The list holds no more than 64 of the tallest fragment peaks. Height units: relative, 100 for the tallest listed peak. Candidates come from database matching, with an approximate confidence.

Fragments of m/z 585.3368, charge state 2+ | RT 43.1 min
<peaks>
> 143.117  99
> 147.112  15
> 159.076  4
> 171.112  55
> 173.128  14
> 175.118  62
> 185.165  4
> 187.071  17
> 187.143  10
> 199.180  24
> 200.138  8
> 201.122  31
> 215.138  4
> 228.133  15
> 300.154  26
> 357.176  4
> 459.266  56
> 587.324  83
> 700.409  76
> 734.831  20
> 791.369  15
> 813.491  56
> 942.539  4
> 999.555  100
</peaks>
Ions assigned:
m/z 175.118: y1
m/z 459.266: y4
m/z 587.324: y5
m/z 700.409: y6
m/z 813.491: y7
m/z 942.539: y8
m/z 999.555: y9
m/z 171.112: b2
m/z 228.133: b3
m/z 357.176: b4
m/z 143.117: a2
m/z 200.138: a3
m/z 159.076: int. GE-28
m/z 187.071: int. GE
m/z 300.154: int. GEL
Likeliest peptide: AVGELIQGQVR
ID confidence: confident, 99%
Runners-up: n/a
Modified residues: none; Mass error: +2.2 ppm; Bond coverage: 7 of 10; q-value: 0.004

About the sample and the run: Digested with trypsin. Acquired on Q Exactive HF.